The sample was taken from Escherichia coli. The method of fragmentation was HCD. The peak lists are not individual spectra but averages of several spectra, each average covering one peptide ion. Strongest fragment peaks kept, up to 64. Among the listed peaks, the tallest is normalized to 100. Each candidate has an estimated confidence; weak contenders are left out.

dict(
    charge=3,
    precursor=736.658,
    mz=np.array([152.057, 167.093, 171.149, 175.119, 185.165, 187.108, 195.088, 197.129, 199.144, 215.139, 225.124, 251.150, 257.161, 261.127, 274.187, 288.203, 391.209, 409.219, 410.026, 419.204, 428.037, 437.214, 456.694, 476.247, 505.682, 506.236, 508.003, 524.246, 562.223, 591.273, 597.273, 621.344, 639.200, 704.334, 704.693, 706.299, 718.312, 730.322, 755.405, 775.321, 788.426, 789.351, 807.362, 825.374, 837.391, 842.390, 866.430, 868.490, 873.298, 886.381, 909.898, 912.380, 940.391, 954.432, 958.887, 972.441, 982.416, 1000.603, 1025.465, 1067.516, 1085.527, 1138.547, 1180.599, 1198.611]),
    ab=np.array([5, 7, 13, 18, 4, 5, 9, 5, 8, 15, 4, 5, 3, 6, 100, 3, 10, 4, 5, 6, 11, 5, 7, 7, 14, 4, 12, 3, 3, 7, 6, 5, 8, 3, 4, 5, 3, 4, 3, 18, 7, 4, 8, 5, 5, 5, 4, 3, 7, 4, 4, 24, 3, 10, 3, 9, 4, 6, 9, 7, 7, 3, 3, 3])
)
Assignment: ELGHSETAFLLHS(ph)DDSDVR (confident)
Mods: phosphorylation on S13
Share of listed intensity explained: 69%
Protein match: Uncharacterized isomerase YddE (yddE, P37757)
Protein positions: 41-59
Species: Escherichia coli
Order not fixed by the main ion series: E1-H4, E6-A8, S16-D17
Fragment ions: 274.187 y2; 912.380 y8-H3PO4; 175.119 y1; 775.321 y7-H3PO4; 215.139 a2; 505.682 y8++; 954.432 b9-H2O; 972.441 b9; 195.088 internal GH; 1025.465 y9-H3PO4; 807.362 b8-H2O; 1067.516 b10-H2O; 476.247 y4; 167.093 internal GH-CO; 591.273 y5; 1085.527 b10; 873.298 y7; 456.694 y8-H3PO4++; 419.204 b4-H2O; 825.374 b8; 251.150 internal LH; 706.299 y6; 837.391 y15-H3PO4++; 437.214 b4; 409.219 a4; 225.124 b2-H2O; 886.381 y15++; 506.236 b5-H2O; 524.246 b5; 257.161 y2-NH3; 1198.611 b11; 1138.547 y10-H3PO4; 1180.599 b11-H2O; 958.887 b17-H2O++; 562.223 y9++